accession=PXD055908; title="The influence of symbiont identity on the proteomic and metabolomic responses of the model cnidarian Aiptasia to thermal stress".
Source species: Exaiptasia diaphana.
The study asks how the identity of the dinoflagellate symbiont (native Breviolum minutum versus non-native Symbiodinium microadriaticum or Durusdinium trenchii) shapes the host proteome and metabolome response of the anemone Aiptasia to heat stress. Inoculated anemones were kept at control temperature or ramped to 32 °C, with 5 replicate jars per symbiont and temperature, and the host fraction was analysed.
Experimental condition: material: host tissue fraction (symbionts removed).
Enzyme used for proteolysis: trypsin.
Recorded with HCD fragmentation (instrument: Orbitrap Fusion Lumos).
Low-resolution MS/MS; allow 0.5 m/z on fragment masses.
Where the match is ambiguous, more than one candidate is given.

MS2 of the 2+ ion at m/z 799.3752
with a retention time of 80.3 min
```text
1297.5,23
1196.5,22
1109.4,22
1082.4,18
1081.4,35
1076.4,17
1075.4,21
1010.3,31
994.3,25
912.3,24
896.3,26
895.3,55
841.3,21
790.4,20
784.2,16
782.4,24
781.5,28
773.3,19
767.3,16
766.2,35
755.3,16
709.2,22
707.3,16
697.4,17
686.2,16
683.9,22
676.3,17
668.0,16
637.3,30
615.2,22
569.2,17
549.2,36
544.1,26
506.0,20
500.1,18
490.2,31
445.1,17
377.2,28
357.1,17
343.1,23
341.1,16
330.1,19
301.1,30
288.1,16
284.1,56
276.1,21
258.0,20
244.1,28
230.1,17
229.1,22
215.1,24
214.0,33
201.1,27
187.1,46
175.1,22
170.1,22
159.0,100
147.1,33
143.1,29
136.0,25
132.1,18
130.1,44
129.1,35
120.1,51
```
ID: WNTDSVEEFLTEK
Confidence in the match: firm, 99%
Other contenders: none
Mods: none
Theoretical neutral mass: 1596.7308 Da
Precursor error: +3.2 ppm
Bond coverage: 11 of 12
Taxon: Exaiptasia diaphana
Interpreted peaks: imm F = 120.1, y(1)-H2O+ = 129.1, y(1)+ = 147.1, y(2)-H2O+ = 258.0, y(2)+ = 276.1, b(2)-NH3+ = 284.1, b(2)+ = 301.1, y(3)+ = 377.2, y(4)+ = 490.2, b(4)-NH3+ = 500.1, y(5)+ = 637.3, b(6)-NH3+ = 686.2, y(6)+ = 766.2, y(6)+ isotope = 767.3, precursor-H2O++ = 790.4, y(7)+ = 895.3, y(7)+ isotope = 896.3, y(8)+ = 994.3, y(9)+ = 1081.4, y(9)+ isotope = 1082.4, y(10)+ = 1196.5, y(11)+ = 1297.5